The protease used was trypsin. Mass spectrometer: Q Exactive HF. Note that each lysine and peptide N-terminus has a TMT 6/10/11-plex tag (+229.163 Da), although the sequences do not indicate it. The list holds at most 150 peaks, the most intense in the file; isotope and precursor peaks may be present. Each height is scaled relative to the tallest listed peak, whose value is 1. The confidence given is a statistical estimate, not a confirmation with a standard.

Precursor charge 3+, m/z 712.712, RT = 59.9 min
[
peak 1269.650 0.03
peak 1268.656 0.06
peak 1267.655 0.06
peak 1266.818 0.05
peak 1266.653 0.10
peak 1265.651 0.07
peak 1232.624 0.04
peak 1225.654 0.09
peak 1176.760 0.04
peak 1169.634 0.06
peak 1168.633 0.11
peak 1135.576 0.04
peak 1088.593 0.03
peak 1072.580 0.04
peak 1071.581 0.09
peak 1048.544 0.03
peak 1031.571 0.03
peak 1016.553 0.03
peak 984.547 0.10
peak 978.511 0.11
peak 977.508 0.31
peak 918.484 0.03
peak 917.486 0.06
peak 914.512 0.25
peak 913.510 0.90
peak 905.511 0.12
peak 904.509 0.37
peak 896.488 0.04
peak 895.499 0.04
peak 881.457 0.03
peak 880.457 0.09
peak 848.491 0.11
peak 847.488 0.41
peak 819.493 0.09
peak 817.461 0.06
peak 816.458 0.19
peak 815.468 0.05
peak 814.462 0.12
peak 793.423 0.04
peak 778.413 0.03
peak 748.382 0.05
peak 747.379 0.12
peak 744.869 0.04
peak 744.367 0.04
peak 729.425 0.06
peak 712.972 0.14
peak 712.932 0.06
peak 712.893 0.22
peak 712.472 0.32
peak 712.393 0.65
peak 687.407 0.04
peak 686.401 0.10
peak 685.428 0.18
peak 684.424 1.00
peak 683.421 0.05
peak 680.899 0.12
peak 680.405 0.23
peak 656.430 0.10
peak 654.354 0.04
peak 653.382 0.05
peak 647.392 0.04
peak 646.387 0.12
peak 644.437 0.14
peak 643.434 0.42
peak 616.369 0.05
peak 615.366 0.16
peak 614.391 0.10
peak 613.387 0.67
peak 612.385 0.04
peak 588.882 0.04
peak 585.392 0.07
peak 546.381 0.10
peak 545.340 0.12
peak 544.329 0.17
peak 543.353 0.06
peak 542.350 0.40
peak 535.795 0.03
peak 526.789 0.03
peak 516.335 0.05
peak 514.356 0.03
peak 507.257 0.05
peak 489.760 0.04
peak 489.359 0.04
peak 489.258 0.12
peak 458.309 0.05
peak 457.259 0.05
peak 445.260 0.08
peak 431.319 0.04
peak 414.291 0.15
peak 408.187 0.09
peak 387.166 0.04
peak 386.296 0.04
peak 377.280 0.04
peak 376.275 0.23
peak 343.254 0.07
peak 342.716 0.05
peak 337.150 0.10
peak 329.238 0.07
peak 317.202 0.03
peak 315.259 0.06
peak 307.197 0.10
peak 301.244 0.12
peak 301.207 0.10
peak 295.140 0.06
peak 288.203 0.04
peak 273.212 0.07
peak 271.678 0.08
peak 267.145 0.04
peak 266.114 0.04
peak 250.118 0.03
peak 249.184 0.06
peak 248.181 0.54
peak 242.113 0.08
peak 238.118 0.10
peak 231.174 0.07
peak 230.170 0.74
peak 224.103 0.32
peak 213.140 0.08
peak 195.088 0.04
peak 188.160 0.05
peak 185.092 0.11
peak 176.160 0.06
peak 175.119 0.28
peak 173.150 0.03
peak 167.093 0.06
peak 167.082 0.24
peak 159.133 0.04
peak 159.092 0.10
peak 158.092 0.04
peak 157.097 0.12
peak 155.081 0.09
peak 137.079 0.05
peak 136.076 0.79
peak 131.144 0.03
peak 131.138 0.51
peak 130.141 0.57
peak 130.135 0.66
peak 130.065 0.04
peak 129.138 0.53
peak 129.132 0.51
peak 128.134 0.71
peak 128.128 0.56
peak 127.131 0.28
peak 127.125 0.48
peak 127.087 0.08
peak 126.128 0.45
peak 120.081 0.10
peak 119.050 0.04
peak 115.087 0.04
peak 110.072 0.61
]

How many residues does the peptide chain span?
Peptide length = 19 residues.

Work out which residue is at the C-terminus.
R (arginine).

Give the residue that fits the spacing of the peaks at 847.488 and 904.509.
The gap is 57.021, which matches glycine (G), residue mass 57.021.

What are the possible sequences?
ALQAAYGPSAPSM(+15.99)TSAVLR (prob. 99%)

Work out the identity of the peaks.
b5 684.424; y9-64 913.510; imm Y 136.076; tag ion 230.170; reporter 128.134; b4 613.387; reporter 130.135; reporter 130.141; reporter 128.128; reporter 129.138; reporter 131.138; reporter 129.132; reporter 127.125; reporter 126.128; b6 847.488; b3 542.350; b7 904.509; int. GPS-18 224.103; y9 977.508; reporter 127.131; y1 175.119; y9-64 iso1 914.512; y8-64 816.458; b5 iso1 685.428; b2 414.291; y6 646.387; y5 545.340; b7 iso1 905.511; y9(2+) 489.258; y12-64 1168.633; y9 iso1 978.511; b6 iso1 848.491; b4 iso1 614.391; a5 656.430; y10-64 984.547; b1 301.207; a6 819.493; y11-64 1071.581; y8 880.457; y13-64 1225.654; int. GPS 242.113; tag ion iso1 231.174; a4 585.392; a1 273.212; y7-64 729.425; y12-64 iso1 1169.634; y8-64 iso1 817.461; b3 iso1 543.353; y9-64(2+) 457.259; y4 458.309; imm Y iso1 137.079; y1-17 158.092; y2 288.203; y6 iso1 647.392; y11 1135.576; y7 793.423; y9(2+) iso1 489.760; y12 1232.624; y11-64 iso1 1072.580; a2 386.296; b9 1088.593; y10 1048.544; reporter 131.144; a3 514.356; y8 iso1 881.457

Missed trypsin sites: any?
None present.

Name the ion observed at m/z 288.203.
You are looking at y2 at m/z 288.203, which corresponds to the last 2 residues (LR), charge 1+.

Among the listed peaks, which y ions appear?
y1, y2, y4, y5, y6, y7, y8, y9, y10, y11 and y12.

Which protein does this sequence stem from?
NADP-dependent oxidoreductase domain-containing protein (A0A9L0T605), residues 294 to 312; the same sequence is also encoded elsewhere (other genes: 6).